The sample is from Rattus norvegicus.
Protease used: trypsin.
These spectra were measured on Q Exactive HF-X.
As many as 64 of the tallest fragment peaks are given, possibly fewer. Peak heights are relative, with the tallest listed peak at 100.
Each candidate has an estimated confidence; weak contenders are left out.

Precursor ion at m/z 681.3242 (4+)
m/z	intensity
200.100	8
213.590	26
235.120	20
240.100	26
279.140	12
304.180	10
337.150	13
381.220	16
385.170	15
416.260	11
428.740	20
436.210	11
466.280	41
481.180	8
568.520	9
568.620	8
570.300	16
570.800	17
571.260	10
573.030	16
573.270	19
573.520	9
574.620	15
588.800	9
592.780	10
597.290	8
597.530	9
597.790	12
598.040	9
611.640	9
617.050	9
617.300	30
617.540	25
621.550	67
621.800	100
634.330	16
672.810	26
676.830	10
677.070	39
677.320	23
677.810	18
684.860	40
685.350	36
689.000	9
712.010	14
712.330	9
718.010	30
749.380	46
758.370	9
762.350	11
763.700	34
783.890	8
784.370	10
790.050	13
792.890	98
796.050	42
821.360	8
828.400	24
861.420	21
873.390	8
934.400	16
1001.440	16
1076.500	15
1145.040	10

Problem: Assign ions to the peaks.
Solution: internal-PH 235.120 | b2 240.100 | b3 337.150 | y7++ 428.740 | y4 466.280 | y10++ 570.300 | y10++ iso1 570.800 | b5 571.260 | y15+++ 574.620 | y21++++ 597.290 | y16+++ 617.300 | y22++++ 621.550 | y22++++ iso1 621.800 | y11++ 634.330 | p-H2O++++ 676.830 | p-NH3++++ 677.070 | p-NH3++++ iso1 677.320 | y12++ 684.860 | y18+++ 689.000 | y19+++ 718.010 | y13++ 749.380 | y20+++ 763.700 | y14-H2O++ 783.890 | y14-NH3++ 784.370 | y14++ 792.890 | y21+++ 796.050 | y22+++ 828.400 | y15++ 861.420 | b8 873.390 | b9 1001.440 | y19++ 1076.500 | y20++ 1145.040

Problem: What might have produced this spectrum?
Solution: (-17.03)-QQPPHSSQQHSETQGPEFSRPPPR
Estimated probability: 99%